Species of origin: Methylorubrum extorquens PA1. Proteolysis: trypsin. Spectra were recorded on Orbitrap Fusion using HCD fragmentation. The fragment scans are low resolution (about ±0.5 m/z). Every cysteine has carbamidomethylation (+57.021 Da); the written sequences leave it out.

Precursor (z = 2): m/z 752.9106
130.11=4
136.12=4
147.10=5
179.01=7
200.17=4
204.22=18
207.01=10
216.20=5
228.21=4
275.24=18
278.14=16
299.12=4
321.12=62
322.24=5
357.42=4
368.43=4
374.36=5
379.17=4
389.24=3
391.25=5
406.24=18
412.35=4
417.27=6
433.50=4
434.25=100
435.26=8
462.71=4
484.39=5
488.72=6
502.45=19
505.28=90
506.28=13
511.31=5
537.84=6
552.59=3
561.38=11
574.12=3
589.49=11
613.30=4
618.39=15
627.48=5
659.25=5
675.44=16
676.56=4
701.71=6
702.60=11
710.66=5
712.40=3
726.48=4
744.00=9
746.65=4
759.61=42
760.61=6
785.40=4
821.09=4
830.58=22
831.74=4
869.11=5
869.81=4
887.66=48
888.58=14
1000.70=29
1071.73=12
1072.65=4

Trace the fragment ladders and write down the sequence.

Precursor m/z 752.9106 at 2+ works out to 1503.807 Da neutral mass.

Starting from water plus a proton (19.018), the y series reads from the C-terminus:
y1 147.10: +128.08 = K/Q
y2 204.22: +57.12 = G
y3 275.24: +71.02 = A
y4 374.36: +99.12 = V
y5 502.45: +128.09 = K/Q
y6 589.49: +87.04 = S
y7 702.60: +113.11 = L/I
y8 759.61: +57.01 = G
y9 830.58: +70.97 = A
y10 887.66: +57.08 = G
y11 1000.70: +113.04 = L/I
y12 1071.73: +71.03 = A
From the final y ion to the whole peptide (MH+): 433.08 = an open gap

b ladder (N-terminus first), start = proton (1.007):
b? 207.01: +206.00 = an open gap
b? 321.12: +114.11 = N
b? 434.25: +113.13 = L/I
b? 505.28: +71.03 = A
b? 618.39: +113.11 = L/I
b? 675.44: +57.05 = G
b? 746.65: +71.21 = A

Combined: [206.00]NLALGAGLS(K/Q)VAG(K/Q). These steps give only the mass of each gap. L = Leu or Ile.

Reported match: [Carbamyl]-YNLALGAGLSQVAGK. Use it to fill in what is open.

[Carbamyl]-Y weighs 206.069, for the gap of 206.00.
Peptide mass: 1503.805 Da (calculated).

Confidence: 0.90
Ion assignments:
147.10 y1
204.22 y2
275.24 y3
374.36 y4
502.45 y5
589.49 y6
702.60 y7
759.61 y8
830.58 y9
887.66 y10
1000.70 y11
1071.73 y12
207.01 b1
321.12 b2
434.25 b3
505.28 b4
618.39 b5
675.44 b6
746.65 b7
130.11 y1-NH3
484.39 y5-H2O
417.27 b3-NH3
785.40 b8-H2O
406.24 a3
744.00 p-H2O++
136.12 immonium Y
435.26 b3 isotope
506.28 b4 isotope
676.56 b6 isotope
760.61 y8 isotope
831.74 y9 isotope
888.58 y10 isotope
1072.65 y12 isotope